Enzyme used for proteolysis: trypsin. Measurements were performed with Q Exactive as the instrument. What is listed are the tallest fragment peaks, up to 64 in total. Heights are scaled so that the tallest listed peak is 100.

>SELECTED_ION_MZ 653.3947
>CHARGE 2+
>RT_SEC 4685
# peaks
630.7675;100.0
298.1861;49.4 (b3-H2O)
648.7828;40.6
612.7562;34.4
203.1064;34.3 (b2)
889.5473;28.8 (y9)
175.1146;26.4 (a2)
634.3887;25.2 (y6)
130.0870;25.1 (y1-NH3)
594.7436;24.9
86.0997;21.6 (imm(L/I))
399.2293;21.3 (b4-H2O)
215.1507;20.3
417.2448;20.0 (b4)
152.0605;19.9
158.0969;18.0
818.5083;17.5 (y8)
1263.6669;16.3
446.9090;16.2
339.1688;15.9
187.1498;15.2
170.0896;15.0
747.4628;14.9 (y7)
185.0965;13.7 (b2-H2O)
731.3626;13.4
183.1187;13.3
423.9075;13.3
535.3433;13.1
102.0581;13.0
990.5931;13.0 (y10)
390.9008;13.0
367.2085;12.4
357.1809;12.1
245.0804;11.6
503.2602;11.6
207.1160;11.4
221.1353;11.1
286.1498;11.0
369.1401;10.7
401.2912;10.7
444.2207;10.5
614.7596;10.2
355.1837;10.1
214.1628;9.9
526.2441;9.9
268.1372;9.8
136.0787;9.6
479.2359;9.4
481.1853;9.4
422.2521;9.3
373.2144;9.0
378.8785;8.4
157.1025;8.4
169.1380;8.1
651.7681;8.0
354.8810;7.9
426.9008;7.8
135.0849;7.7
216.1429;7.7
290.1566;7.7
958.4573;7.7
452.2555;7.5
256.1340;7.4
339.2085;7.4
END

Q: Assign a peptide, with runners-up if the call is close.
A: TTLTAAITTTLAK, probability 0.99